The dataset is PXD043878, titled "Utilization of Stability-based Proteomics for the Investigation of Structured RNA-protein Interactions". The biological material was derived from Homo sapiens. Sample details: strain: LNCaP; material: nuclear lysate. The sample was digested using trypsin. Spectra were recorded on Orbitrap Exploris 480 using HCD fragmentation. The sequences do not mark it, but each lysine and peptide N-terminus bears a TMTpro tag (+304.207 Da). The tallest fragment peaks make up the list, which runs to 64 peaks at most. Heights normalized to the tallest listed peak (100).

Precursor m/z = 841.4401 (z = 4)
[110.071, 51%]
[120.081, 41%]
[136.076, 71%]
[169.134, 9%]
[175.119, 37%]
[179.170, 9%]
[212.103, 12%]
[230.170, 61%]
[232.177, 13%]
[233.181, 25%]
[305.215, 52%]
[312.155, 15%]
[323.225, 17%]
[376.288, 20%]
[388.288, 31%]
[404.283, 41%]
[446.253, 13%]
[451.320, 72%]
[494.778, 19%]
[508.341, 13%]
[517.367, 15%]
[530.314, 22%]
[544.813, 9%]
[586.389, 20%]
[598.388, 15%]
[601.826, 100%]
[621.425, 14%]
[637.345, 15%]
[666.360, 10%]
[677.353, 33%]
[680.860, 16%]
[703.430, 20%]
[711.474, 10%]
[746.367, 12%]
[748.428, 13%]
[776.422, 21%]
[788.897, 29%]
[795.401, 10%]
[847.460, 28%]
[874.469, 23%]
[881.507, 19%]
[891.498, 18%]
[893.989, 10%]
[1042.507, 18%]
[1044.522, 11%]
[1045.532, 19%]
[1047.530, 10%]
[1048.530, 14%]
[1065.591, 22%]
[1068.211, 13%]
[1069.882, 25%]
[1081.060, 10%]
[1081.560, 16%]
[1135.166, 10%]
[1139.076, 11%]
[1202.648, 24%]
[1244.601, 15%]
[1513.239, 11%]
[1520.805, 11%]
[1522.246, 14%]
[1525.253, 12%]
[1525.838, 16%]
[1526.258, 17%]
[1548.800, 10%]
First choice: RQTSGGPVDASSEYQQELERELFK [90%]
Modifications: only the fixed ones | Molecular formula: C133[13C]14H234N36[15N]4O49 | Precursor mass error: -2.6 ppm | Explained intensity: 43% | Bonds covered: 10 of 23 | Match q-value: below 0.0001 | From protein: ATP synthase peripheral stalk subunit F6, mitochondrial (ATP5PF, P18859) | Observed mass: 3361.731 Da | Stretches of unproven order: R1-G6, V8-D9, S12-E13, Y14-Q15, Q16-E21
Fragment annotation: 451.320 (y1), 598.388 (y2), 711.474 (y3), 748.428 (y9^2), 893.989 (y11^2), 1045.532 (y14^2), 1081.060 (y15^2), 891.498 (b6), 446.253 (b6^2), 494.778 (b7^2), 1202.648 (b9), 601.826 (b9^2), 637.345 (b10^2), 680.860 (b11^2), 788.897 (b13^2), 874.469 (b6-NH3), 212.103 (internal GGP), 312.155 (internal PVD), 120.081 (Imm-F), 136.076 (Imm-Y), 305.215 (cleaved tag), 1081.560 (y15^2 iso1)